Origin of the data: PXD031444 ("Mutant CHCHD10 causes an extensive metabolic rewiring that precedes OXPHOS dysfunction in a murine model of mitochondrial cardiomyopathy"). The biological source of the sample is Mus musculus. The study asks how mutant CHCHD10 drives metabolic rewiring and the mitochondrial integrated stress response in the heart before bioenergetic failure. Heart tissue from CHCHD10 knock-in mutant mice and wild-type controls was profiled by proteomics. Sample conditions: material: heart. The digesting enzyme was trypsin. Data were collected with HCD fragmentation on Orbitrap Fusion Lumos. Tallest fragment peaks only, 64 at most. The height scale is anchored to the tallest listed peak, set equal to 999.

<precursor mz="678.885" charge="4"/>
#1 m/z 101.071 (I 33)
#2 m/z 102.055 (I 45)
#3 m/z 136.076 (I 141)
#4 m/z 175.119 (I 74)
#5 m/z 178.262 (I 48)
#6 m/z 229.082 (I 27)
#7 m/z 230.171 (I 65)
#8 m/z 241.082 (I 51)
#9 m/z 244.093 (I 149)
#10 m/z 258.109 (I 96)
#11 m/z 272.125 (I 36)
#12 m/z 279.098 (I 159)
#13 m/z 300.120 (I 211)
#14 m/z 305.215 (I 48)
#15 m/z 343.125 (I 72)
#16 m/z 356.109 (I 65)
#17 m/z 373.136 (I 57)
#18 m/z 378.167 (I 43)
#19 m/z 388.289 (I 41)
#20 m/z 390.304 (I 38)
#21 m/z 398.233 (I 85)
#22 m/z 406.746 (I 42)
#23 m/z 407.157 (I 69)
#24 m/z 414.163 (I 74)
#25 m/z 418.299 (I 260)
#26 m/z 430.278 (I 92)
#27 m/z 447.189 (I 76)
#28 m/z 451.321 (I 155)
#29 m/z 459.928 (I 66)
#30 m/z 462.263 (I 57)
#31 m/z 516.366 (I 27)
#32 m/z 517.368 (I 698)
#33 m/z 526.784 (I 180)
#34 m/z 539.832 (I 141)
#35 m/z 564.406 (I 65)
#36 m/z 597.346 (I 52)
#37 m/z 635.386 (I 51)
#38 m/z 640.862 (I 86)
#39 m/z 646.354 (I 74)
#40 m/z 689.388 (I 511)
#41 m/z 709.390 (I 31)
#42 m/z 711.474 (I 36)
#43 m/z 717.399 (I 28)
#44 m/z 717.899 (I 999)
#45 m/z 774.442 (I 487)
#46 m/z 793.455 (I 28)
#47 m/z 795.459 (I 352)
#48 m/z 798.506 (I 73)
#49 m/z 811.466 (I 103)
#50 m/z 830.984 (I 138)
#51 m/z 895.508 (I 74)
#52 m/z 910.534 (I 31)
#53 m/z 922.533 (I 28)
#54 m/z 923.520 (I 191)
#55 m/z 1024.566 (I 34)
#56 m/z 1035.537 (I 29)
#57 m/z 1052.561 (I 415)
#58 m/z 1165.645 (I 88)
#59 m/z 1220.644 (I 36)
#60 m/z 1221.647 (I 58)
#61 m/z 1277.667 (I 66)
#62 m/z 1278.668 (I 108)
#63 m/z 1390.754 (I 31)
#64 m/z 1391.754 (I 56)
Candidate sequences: {"[+304.2071]-LVYDQELLGPSDK[+304.2071]SEAALR": 0.99}
Modifications: a TMTpro tag on the N-terminus and a TMTpro tag on K13; Calculated mass: 2711.4991 Da; Share of listed intensity explained: 76%; Backbone bonds with an ion: 14 of 18; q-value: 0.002; From protein: MICOS complex subunit MIC13 (Micos13, Q8R404); Location: 24-42; Protein's organism: Mus musculus; Neutral mass: 2711.511 Da; Stretches of unproven order: Y3-D4, S14-E15, A16-L18
Annotated peaks: 175.119 y1, 430.278 y4, 646.354 y6, 539.832 y7^2, 597.346 y8^2, 640.862 y9^2, 689.388 y10^2, 459.928 y10^3, 717.899 y11^2, 774.442 y12^2, 830.984 y13^2, 895.508 y14^2, 418.299 b1, 517.368 b2, 795.459 b4, 923.520 b5, 1052.561 b6, 1165.645 b7, 709.390 y11-17^2, 1035.537 b6-17, 390.304 a1, 1024.566 a6, 244.093 internal DQ, 258.109 internal QE, 272.125 internal EAA, 279.098 internal YD, 300.120 internal PSD, 373.136 internal DQE, 378.167 internal VYD, 407.157 internal YDQ, 101.071 immonium Q, 102.055 immonium E, 136.076 immonium Y, 305.215 cleaved tag